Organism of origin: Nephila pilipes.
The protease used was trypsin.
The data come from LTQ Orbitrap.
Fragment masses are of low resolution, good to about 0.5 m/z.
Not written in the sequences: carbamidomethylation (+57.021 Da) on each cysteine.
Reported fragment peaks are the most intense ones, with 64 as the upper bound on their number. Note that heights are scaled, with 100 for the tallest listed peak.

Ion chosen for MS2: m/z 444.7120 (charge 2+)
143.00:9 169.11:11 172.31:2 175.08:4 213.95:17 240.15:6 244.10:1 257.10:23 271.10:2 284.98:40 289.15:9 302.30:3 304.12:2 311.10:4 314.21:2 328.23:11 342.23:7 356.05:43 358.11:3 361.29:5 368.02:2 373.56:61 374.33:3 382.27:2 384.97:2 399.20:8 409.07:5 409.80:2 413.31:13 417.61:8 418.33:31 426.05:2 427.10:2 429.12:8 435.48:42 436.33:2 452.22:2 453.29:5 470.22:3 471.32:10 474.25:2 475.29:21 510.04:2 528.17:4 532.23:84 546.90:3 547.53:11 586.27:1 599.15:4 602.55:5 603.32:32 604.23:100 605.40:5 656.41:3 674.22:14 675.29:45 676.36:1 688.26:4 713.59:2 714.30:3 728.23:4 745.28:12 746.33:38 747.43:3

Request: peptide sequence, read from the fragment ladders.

Precursor m/z = 444.7120, charge = 2+, neutral mass = 887.409 Da.

y fragments, read from the C-terminus, starting with one water and one proton (19.018):
y1 175.08: +156.06 = R
y2 289.15: +114.07 = N
y3 418.33: +129.18 = E
y4 547.53: +129.20 = E
y5 675.29: +127.76 = K/Q
y6 746.33: +71.04 = A
Difference between MH+ and the last y ion: 142.09 = tentatively A + A

b series, read from the N-terminus, starting from a proton (1.007):
b2 143.00: +141.99 = tentatively A + A
b3 213.95: +70.95 = A
b4 342.23: +128.28 = K/Q
b5 471.32: +129.09 = E
b7 714.30: +242.98 = a gap that may be D + K/Q, or E + N, or G + W, or R + S (this step gives no order)
What remains between the final b ion and the whole peptide (MH+, less water)? 156.11 = R

So far the sequence reads [141.99 Da]A(K/Q)EENR, with masses in place of the unread parts.

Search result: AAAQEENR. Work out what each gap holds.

141.99 Da is AA, whose residues add up to 142.074.
Whole peptide: calculated 887.410 Da, measured 887.409.

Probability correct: 0.99
Ions assigned: b2 143.00 | y1 175.08 | b3 213.95 | y2-18 271.10 | y2 289.15 | a4 314.21 | b4 342.23 | y6^2+ 373.56 | y3 418.33 | p-18^2+ 435.48 | b5-18 453.29 | b5 471.32 | y4 547.53 | y5 675.29 | y5 M+1 676.36 | b7 714.30 | y6-18 728.23 | y6 746.33 | y6 M+1 747.43